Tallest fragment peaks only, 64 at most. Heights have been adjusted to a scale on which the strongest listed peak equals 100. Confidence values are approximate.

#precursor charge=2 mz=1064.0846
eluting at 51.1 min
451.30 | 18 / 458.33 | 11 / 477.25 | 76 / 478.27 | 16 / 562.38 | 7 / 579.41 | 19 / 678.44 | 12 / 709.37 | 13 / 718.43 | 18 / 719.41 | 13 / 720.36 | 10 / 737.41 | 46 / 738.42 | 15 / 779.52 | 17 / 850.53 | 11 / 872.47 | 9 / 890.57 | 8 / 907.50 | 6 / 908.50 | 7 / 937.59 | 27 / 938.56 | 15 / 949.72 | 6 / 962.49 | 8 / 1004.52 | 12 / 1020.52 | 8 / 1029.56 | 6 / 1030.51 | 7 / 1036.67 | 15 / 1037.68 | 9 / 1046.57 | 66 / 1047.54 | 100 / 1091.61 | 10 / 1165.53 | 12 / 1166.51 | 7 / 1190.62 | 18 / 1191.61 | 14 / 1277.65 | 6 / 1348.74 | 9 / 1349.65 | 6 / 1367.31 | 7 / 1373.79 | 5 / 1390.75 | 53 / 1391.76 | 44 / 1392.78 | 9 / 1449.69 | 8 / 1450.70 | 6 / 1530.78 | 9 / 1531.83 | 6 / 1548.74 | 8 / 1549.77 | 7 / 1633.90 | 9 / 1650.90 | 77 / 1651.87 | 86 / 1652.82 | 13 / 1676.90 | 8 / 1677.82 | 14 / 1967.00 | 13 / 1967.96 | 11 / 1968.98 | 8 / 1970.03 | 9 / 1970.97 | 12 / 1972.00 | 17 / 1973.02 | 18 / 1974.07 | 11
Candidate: (+304.21)-GDPYPQEVSATVQK(+304.21)
Assignment confidence: 0.99
Chemical formula: C82[13C]14H153N19[15N]4O30
Monoisotopic mass: 2126.1505 Da
Matched intensity: 61%
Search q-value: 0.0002
Taxon: Homo sapiens
Observed mass: 2126.155 Da
Ion assignments: y1 (451.30), b2 (477.25), b2 isotope (478.27), y2-NH3 (562.38), y2 (579.41), y3 (678.44), a4 (709.37), b4 (737.41), b4 isotope (738.42), y4 (779.52), y5 (850.53), y6 (937.59), y6 isotope (938.56), b6 (962.49), y7 (1036.67), y7 isotope (1037.68), b7 (1091.61), b8 (1190.62), b8 isotope (1191.61), b9 (1277.65), b10 (1348.74), b10 isotope (1349.65), y10-NH3 (1373.79), y10 (1390.75), y10 isotope (1391.76), b11 (1449.69), b11 isotope (1450.70), b12-H2O (1530.78), b12 (1548.74), b12 isotope (1549.77), y12-NH3 (1633.90), y12 (1650.90), y12 isotope (1651.87), b13 (1676.90)

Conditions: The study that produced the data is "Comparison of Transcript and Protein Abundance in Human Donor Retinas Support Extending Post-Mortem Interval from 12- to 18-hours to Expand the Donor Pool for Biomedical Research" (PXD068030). Organism of origin: Homo sapiens. Conditions of this sample: material: retina (macular punch inferior to fovea); mixed in multiplex: post-mortem interval 12 h and 18 h, 7 donors; fraction: high pH fraction 21% acetonitrile. The protease here was trypsin. Instrument: Orbitrap Eclipse; fragmentation: CID. Expect fragment mass errors of up to 0.5 m/z.